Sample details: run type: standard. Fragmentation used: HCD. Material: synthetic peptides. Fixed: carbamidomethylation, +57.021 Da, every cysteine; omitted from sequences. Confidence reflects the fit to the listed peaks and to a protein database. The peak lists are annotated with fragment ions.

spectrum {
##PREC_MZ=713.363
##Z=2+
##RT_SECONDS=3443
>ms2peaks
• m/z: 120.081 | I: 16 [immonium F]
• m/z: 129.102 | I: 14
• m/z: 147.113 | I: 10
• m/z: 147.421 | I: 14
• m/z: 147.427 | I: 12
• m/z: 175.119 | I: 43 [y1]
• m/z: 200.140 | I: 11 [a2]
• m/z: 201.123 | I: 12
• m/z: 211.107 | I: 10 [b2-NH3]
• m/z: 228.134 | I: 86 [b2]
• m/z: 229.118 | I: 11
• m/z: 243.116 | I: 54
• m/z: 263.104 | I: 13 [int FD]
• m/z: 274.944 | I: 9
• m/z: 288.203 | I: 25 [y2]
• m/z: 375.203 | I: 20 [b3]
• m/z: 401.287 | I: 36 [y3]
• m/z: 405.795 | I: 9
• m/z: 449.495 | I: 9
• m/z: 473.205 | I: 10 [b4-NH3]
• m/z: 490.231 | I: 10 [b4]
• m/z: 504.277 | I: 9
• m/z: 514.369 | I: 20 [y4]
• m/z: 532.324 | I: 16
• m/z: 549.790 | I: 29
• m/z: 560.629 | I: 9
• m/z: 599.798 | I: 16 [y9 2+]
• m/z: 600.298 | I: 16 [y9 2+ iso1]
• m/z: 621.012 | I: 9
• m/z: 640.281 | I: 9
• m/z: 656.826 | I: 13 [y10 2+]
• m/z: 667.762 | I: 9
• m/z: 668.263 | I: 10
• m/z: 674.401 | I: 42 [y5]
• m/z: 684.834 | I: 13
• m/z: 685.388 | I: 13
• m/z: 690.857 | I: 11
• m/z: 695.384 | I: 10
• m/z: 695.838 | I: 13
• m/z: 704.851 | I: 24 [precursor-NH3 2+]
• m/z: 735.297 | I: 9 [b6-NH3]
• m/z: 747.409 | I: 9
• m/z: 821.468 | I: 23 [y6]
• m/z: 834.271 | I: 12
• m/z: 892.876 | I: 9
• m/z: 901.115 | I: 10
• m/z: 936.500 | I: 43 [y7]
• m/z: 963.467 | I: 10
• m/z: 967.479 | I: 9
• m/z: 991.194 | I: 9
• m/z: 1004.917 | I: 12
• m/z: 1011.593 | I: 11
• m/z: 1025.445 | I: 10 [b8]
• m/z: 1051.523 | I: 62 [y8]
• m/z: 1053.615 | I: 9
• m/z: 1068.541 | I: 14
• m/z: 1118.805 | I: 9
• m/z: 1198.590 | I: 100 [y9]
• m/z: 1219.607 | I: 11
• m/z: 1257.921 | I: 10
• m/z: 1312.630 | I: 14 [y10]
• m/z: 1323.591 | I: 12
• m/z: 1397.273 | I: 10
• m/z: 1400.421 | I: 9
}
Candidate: LNFDDFCIILR (very high, 99%)
Mods: only the fixed ones
Theoretical neutral mass: 1424.7122 Da
Matched intensity: 58%
Cleavages seen: 10 of 10
Precursor neutral mass: 1424.711 Da